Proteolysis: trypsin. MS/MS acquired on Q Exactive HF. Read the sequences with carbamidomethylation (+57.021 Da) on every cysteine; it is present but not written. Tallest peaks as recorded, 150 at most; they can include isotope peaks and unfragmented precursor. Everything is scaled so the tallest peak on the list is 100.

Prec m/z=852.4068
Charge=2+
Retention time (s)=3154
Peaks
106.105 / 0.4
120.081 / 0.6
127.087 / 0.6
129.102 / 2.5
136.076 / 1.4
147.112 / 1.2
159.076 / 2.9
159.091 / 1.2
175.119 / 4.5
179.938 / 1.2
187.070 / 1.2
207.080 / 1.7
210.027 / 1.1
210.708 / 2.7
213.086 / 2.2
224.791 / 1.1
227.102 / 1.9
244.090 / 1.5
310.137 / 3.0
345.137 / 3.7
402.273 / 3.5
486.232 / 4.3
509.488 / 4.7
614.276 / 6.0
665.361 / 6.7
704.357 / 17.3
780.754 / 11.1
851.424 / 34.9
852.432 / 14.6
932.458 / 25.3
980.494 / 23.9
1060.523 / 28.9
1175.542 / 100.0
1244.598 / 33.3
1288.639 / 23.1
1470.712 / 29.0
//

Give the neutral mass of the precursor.
The expression (m/z − 1.00728) × 2 evaluates to 1702.799 Da.

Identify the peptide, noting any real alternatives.
SAADALDGALDAESLER - near certain

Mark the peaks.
[(159.076, "b2"), (175.119, "y1"), (187.070, "internal AD"), (244.090, "internal DGA"), (345.137, "b4"), (704.357, "y6"), (932.458, "y8"), (1060.523, "y10"), (1175.542, "y11"), (1288.639, "y12")]

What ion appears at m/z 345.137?
m/z 345.137 = b4; the first 4 residues (SAAD), charge 1+.

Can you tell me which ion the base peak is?
The ion y11 gives the peak at m/z 1175.542; it corresponds to the last 11 residues (DGALDAESLER), charge 1+.

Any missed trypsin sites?
Zero missed sites.